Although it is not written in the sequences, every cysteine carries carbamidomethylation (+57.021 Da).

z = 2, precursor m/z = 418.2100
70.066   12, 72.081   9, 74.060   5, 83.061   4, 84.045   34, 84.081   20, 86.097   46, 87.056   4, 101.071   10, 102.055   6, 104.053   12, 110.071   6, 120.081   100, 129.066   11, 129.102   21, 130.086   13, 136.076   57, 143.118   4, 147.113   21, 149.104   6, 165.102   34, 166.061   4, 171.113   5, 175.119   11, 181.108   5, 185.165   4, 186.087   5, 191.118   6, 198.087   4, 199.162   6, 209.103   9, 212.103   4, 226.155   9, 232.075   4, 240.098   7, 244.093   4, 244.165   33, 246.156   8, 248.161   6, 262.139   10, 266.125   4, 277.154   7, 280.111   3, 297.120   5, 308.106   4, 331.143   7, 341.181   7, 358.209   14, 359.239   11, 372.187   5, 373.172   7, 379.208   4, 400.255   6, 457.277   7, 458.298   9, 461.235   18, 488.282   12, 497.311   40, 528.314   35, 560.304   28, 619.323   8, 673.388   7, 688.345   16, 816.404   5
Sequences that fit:
  FCAVNPK (firm, 99%)
Molecular formula: C37H58N10O10S; Calculated monoisotopic mass: 834.4058 Da; Share of listed intensity explained: 39%; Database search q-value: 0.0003; Protein match: Coronin (A0A3Q0KCF9); Location: 34-40; Organism: Schistosoma mansoni
Fragment assignments:
70.066  immonium P
72.081  immonium V
84.081  immonium K-NH3
87.056  immonium N
120.081  immonium F
129.102  y1-H2O
130.086  y1-NH3
147.113  y1
226.155  y2-H2O
244.165  y2
280.111  a2
308.106  b2
331.143  internal-CAV
341.181  y3-NH3
358.209  y3
457.277  y4
528.314  y5
688.345  y6

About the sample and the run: Species sampled: Schistosoma mansoni. Conditions of this sample: material: esophageal fragment; time: adult, 45 days after mouse infection. The digestion used trypsin.